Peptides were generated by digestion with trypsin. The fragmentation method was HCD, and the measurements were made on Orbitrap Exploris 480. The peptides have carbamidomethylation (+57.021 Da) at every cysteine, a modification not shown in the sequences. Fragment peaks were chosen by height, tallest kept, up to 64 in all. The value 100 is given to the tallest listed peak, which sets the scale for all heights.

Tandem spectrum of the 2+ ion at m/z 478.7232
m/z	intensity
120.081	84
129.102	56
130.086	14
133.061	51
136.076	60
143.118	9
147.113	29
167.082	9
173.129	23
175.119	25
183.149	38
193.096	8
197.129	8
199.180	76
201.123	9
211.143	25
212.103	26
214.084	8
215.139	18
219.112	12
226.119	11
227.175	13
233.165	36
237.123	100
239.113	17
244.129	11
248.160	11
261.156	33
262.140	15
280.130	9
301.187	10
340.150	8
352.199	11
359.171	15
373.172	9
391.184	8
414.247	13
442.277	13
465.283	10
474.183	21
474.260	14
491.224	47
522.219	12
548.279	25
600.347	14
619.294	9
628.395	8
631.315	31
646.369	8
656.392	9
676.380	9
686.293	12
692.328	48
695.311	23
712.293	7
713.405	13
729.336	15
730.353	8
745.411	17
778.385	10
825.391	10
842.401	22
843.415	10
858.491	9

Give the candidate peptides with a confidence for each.
TYGLMEDK, probability 99%

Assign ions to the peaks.
147.113 (y1 +K), 262.140 (y2 +D), 391.184 (y3 +E), 522.219 (y4 +M), 692.328 (y6 +GL), 695.311 (b6), 129.102 (y1-H2O), 130.086 (y1-NH3), 244.129 (y2-H2O), 373.172 (y3-H2O), 237.123 (a2), 136.076 (imm(Y))

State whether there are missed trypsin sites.
None.

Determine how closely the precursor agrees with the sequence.
Compared with the calculated m/z (478.7233), the error amounts to -0.2 ppm.

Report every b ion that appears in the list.
b6.

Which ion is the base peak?
m/z 237.123 is labelled a2, which refers to the first 2 residues (TY), charge 1+, minus CO.